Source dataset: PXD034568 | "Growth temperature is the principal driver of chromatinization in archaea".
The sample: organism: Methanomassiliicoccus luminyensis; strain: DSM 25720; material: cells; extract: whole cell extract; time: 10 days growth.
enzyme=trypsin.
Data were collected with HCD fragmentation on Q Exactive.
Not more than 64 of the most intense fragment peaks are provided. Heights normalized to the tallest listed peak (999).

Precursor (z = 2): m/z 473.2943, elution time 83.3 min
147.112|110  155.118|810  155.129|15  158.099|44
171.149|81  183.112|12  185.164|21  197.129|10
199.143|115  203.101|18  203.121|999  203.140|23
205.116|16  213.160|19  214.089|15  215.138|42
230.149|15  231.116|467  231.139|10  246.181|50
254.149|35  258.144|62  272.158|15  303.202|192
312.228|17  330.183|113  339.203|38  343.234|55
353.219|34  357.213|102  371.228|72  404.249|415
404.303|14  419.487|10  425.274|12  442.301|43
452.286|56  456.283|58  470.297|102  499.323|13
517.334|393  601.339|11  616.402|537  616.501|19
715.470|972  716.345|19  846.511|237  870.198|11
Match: VMVVITGVK
Confidence in the match: 99%
Next best: nothing close
Modifications: none
Precursor mass error: +1.2 ppm
Share of listed intensity explained: 76%
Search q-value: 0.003
Source protein: Cell division protein FtsZ (ftsZ, R9T8K3)
Residues: 344-352
Order not shown by the fragments: none
Assignments: 203.121 = a2, 715.470 = y7, 616.402 = y6, 231.116 = b2, 404.249 = y4, 517.334 = y5, 846.511 = y8, 303.202 = y3, 199.143 = internal VV, 330.183 = b3, 147.112 = y1, 171.149 = internal VV-28, 371.228 = internal VITG, 258.144 = internal TGV, 246.181 = y2, 215.138 = internal IT, 254.149 = internal ITG-18, 185.164 = internal VI-28, 213.160 = internal VI, 312.228 = internal VVI, 272.158 = internal ITG, 499.323 = y5-18, 197.129 = internal IT-18